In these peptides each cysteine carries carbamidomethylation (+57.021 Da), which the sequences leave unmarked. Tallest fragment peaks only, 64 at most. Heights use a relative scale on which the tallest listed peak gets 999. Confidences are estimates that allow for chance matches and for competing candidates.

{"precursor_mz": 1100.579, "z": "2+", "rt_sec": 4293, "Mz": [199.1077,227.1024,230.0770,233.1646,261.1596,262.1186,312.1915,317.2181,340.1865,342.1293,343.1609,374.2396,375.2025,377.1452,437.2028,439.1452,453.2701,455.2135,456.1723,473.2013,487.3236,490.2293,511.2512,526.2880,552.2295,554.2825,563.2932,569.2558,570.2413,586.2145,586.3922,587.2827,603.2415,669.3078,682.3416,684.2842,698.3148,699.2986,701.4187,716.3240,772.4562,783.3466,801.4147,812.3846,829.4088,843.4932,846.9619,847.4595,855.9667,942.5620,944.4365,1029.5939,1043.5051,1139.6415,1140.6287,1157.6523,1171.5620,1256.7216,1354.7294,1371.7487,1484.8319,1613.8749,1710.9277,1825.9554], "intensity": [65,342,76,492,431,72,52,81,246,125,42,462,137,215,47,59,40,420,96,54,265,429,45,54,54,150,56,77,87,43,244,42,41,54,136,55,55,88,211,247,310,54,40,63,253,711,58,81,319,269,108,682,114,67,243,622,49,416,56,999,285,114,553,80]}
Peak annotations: 199.1077 [internal PE-CO] | 227.1024 [internal PE] | 230.0770 [internal ND] | 233.1646 [a2] | 261.1596 [b2] | 262.1186 [internal FN] | 317.2181 [y3] | 340.1865 [internal PEI] | 342.1293 [internal DPE] | 343.1609 [internal DVQ] | 374.2396 [y4] | 375.2025 [b3] | 377.1452 [internal FND] | 455.2135 [internal DPEI] | 456.1723 [internal NDPE] | 473.2013 [b4-NH3] | 487.3236 [y5] | 490.2293 [b4] | 554.2825 [internal PEIDV] | 586.3922 [y6] | 587.2827 [b5] | 682.3416 [internal PEIDVQ] | 698.3148 [b6-H2O] | 699.2986 [b6-NH3] | 701.4187 [y7] | 716.3240 [b6] | 772.4562 [y8] | 801.4147 [a7] | 812.3846 [b7-NH3] | 829.4088 [b7] | 843.4932 [y9] | 846.9619 [y17-H2O^2] | 847.4595 [y17-NH3^2] | 855.9667 [y17^2] | 942.5620 [y10] | 944.4365 [b8] | 1029.5939 [y11] | 1043.5051 [b9] | 1139.6415 [y12-H2O] | 1140.6287 [y12-NH3] | 1157.6523 [y12] | 1171.5620 [b10] | 1256.7216 [y13] | 1354.7294 [y14-NH3] | 1371.7487 [y14] | 1484.8319 [y15] | 1613.8749 [y16] | 1710.9277 [y17] | 1825.9554 [y18]
Plausible peptides: {"LFNDPEIDVQSVAADVIGGLK": "99%"}
Modified residues: none
Explained intensity: 93%
Backbone bonds with an ion: 17 of 20
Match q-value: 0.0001
Protein: Sll1663 protein (sll1663, P72807)
Position in protein: 77-97
Organism: Synechocystis sp.
Residues the ladder does not order: L1-F2, G19-K21

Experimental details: Sample source (organism): Synechocystis sp. PCC 6803 substr. GT-I. Cleaved with trypsin. Precursors were fragmented using HCD; instrument: Q Exactive HF.